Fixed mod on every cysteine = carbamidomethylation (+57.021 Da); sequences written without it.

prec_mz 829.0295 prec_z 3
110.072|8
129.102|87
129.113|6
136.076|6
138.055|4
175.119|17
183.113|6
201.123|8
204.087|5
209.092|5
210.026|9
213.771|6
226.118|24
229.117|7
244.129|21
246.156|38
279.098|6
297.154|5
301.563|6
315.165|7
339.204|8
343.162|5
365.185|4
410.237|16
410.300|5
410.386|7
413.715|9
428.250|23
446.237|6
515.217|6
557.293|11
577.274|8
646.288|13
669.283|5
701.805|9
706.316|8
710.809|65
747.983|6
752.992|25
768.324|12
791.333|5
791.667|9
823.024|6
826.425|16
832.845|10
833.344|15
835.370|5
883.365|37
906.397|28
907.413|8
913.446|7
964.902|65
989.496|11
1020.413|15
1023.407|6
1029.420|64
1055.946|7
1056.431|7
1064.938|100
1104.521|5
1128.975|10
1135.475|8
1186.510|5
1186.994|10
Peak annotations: 175.12 y1, 246.16 y2, 446.24 y4, 577.27 y5, 706.32 y6, 835.37 y7, 906.40 y8, 1135.48 y10, 646.29 y11²⁺, 710.81 y12²⁺, 768.32 y13²⁺, 832.85 y14²⁺, 883.37 y15²⁺, 964.90 y16²⁺, 1029.42 y17²⁺, 1064.94 y18²⁺, 1128.98 y19²⁺, 752.99 y19³⁺, 1186.51 y20²⁺, 791.33 y20³⁺, 229.12 b2, 428.25 b4, 557.29 b5, 1055.95 b18²⁺, 701.81 y12-H2O²⁺, 1056.43 y18-NH3²⁺, 339.20 b3-H2O, 410.24 b4-H2O, 201.12 a2, 823.02 prec-H2O³⁺, 244.13 int. DK, 315.17 int. DKA, 515.22 int. DERN, 129.11 immonium R, 136.08 immonium Y, 791.67 y20³⁺+i, 833.34 y14²⁺+i
Peptide call: LDKAEYTEDERNDAEEMAEAR
ID confidence: secure
Lower-ranked matches: n/a
Chemical formula: C100H157N29O43S | Intensity explained: 71% | Bonds covered: 19 of 20

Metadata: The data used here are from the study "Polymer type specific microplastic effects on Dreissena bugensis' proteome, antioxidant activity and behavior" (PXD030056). The sample was obtained from Dreissena rostriformis bugensis. Digestion protease: trypsin. The measurements were made on Q Exactive HF-X.